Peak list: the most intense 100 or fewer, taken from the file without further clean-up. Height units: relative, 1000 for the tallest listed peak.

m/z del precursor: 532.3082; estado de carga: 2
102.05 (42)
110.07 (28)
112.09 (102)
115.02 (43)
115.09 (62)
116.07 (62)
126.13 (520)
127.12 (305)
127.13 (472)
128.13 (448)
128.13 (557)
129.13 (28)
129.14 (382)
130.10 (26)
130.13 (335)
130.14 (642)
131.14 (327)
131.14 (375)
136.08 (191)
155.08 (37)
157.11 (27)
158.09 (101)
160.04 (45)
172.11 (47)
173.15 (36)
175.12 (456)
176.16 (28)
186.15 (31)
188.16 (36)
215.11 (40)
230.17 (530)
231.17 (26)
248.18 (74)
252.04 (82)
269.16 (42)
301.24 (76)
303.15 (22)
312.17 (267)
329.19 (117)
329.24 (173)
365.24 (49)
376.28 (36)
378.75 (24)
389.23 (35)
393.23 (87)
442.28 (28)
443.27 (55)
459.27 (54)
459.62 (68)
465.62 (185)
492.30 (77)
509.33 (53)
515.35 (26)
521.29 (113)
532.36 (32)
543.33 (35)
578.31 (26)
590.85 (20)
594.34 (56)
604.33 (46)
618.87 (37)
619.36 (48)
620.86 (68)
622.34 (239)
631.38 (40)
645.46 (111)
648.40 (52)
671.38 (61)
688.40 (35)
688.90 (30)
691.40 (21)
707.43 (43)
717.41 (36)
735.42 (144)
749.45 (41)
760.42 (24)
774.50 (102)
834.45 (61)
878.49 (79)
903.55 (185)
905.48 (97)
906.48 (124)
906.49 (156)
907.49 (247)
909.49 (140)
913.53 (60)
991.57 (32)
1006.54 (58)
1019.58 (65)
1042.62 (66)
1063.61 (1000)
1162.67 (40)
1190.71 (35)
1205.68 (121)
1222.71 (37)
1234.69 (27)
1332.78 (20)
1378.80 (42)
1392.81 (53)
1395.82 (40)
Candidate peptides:
1. (+229.16)-YQTLPGR	0.95
Mods: a TMT 6/10/11-plex tag on the N-terminus
Theoretical neutral mass: 1062.6025 Da
Matched intensity: 67%
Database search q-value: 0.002
Source protein: Pleckstrin homology domain-containing family A member 7 (PLEKHA7, Q6IQ23)
Position in protein: 1011-1017
Peak assignments:
m/z 175.12: y1
m/z 329.19: y3
m/z 442.28: y4
m/z 543.33: y5
m/z 671.38: y6
m/z 393.23: b1
m/z 521.29: b2
m/z 622.34: b3
m/z 735.42: b4
m/z 157.11: y1-H2O
m/z 158.09: y1-NH3
m/z 215.11: y2-NH3
m/z 312.17: y3-NH3
m/z 604.33: b3-H2O
m/z 717.41: b4-H2O
m/z 365.24: a1
m/z 594.34: a3
m/z 707.43: a4
m/z 1063.61: precursor
m/z 112.09: immonium R-NH3
m/z 136.08: immonium Y
m/z 230.17: tag ion
m/z 126.13: reporter ion
m/z 127.12: reporter ion
m/z 127.13: reporter ion
m/z 128.13: reporter ion
m/z 128.13: reporter ion
m/z 129.13: reporter ion
m/z 129.14: reporter ion
m/z 130.13: reporter ion
m/z 130.14: reporter ion
m/z 131.14: reporter ion
m/z 131.14: reporter ion
m/z 231.17: tag ion M+1

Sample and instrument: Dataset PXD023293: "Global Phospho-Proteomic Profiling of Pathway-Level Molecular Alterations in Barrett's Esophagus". The sample material stems from Homo sapiens. Sample details: material: esophageal biopsy; multiplexed: Barrett's esophagus, paired adjacent normal and non-Barrett's control biopsies. The peptides result from digestion with trypsin. Spectrometer: Q Exactive HF-X. Note that fragments of known charge are reported as if singly charged.